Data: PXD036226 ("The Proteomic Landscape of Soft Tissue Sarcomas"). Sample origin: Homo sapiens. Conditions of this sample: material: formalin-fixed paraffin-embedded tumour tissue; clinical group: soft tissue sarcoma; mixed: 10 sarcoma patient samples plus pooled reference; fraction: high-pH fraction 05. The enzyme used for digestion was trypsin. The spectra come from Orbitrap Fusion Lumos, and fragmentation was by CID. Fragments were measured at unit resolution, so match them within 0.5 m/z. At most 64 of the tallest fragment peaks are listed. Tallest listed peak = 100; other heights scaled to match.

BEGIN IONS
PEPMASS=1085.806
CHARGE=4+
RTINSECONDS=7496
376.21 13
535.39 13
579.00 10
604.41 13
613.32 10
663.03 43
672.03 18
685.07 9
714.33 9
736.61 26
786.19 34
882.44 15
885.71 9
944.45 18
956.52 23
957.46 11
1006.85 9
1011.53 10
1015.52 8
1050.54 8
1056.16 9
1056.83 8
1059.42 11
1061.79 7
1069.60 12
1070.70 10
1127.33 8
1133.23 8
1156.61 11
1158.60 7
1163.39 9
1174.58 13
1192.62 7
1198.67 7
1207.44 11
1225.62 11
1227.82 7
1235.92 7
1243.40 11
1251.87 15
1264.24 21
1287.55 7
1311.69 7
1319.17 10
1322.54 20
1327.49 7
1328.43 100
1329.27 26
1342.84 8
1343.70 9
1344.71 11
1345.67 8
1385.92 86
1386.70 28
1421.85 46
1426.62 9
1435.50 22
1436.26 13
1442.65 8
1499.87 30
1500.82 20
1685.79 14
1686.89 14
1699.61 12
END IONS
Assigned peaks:
- 376.21: y1 +K[TMT6plex]
- 604.41: y3 +DL
- 882.44: y5 +YD
- 1011.53: y6 +E
- 1174.58: y7 +Y
- 1287.55: y8 +L
- 1344.71: y9 +G
- 1385.92: y24 2+
- 1435.50: y25 2+ +V
- 1499.87: y26 2+ +E
- 714.33: b4
- 956.52: b6 +LE
- 1069.60: b7 +L
- 535.39: b7 2+
- 1156.61: b8 +S
- 1342.84: b10 +SV
- 672.03: b10 2+
- 736.61: b11 2+ +E
- 786.19: b12 2+ +V
- 1685.79: b13 +D
- 1264.24: b22 2+
- 1442.65: b26 2+
- 1319.17: y23-H2O 2+
- 1225.62: b9-H2O
- 579.00: b8 2+ or y7-H2O 2+
- 1328.43: y23 2+ or b23 2+
- 957.46: b6 isotope
- 1345.67: y9 isotope
- 1686.89: b13 isotope
Suggested sequence: [TMT6plex]-QIQDLELSSVEVDPC[Carbamidomethyl]GDAQAAAEGAVLGLYEYDDLK[TMT6plex]
Match probability: 90%
Theoretical neutral mass: 4339.1459 Da | Bonds covered: 17 of 35 | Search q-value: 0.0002 | Precursor neutral mass: 4339.195 Da